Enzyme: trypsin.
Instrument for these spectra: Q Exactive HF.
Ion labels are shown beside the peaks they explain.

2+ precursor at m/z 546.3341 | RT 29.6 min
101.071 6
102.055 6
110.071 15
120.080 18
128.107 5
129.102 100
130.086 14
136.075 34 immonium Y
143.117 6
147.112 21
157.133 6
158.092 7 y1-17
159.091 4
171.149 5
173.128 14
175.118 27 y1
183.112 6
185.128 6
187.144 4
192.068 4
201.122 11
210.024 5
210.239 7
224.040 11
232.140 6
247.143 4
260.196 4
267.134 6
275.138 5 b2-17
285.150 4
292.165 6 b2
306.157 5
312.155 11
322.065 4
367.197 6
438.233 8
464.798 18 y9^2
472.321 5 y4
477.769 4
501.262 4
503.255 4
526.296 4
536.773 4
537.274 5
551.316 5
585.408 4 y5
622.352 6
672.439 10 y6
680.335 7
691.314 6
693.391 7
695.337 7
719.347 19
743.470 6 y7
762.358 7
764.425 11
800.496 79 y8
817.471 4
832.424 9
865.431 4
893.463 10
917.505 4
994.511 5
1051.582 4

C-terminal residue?
Arginine, R.

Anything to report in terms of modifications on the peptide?
No reportable modification.

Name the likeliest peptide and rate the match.
YKGASILLAR
Certainty: very high

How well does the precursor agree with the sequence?
Error in ppm: +3.4 (calculated m/z 546.3322).

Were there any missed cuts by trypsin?
1 missed, following K2.

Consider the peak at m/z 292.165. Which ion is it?
At m/z 292.165 the ion is b2, which denotes the first 2 residues (YK), charge 1+.

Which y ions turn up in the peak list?
y1, y4, y5, y6, y7, y8 and y9.